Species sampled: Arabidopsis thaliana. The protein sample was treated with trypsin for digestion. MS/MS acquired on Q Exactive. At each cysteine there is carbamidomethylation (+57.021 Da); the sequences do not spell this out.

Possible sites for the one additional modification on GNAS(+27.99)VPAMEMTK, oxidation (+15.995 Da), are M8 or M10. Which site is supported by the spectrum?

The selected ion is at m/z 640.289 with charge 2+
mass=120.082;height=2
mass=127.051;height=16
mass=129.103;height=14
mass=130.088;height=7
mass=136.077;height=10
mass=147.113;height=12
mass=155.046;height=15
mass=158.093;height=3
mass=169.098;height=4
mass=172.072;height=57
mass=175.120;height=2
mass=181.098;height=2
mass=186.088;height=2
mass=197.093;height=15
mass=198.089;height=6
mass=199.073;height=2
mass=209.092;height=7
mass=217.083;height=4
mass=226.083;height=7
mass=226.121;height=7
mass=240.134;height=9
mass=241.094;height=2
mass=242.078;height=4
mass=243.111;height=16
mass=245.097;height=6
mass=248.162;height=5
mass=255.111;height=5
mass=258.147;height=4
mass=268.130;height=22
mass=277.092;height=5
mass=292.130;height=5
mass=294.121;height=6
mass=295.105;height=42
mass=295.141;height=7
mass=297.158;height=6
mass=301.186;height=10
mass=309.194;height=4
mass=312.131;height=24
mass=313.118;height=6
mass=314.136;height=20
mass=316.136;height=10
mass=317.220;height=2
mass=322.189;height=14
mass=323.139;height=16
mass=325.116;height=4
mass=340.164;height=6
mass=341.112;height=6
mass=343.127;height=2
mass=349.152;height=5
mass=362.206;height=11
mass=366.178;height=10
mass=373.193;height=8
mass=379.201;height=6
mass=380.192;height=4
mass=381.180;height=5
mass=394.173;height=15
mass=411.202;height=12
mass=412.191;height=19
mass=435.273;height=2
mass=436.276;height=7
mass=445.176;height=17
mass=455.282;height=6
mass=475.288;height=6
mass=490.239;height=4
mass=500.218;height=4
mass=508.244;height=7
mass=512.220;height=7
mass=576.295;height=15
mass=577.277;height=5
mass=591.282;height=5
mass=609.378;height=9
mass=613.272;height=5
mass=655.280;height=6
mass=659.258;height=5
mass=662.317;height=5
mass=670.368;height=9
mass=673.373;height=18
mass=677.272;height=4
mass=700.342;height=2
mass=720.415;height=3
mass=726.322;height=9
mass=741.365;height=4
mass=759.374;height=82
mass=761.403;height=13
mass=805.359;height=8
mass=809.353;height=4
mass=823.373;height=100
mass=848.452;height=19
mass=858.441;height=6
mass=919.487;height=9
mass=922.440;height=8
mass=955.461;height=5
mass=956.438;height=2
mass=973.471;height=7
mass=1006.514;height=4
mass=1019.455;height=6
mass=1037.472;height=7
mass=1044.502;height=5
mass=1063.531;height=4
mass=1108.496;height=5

The ions y3 at 379.201 and y4 at 508.244 fit M8 and not M10. The modified residue is M8: GNAS(+27.99)VPAM(+15.99)EMTK.

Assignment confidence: 0.85
Fragment matches: y1-H2O at 129.103, y1-NH3 at 130.088, y1 at 147.113, b2-NH3 at 155.046, b2 at 172.072, b3-NH3 at 226.083, b3 at 243.111, y2 at 248.162, PAM(+15.99) internal at 316.136, b4-NH3 at 341.112, y3 at 379.201, y7-CH4SO++ at 380.192, y7++ at 412.191, PAM(+15.99)E internal at 445.176, y4-H2O at 490.239, y4 at 508.244, y5-CH4SO at 591.282, y5 at 655.280, y6-CH4SO at 662.317, y6 at 726.322, y7-CH4SO at 759.374, y7-H2O at 805.359, y7 at 823.373, y8-CH4SO at 858.441, y8 at 922.440, y9-CH4SO at 973.471, y9-H2O at 1019.455, y9 at 1037.472, y10-CH4SO at 1044.502, y10 at 1108.496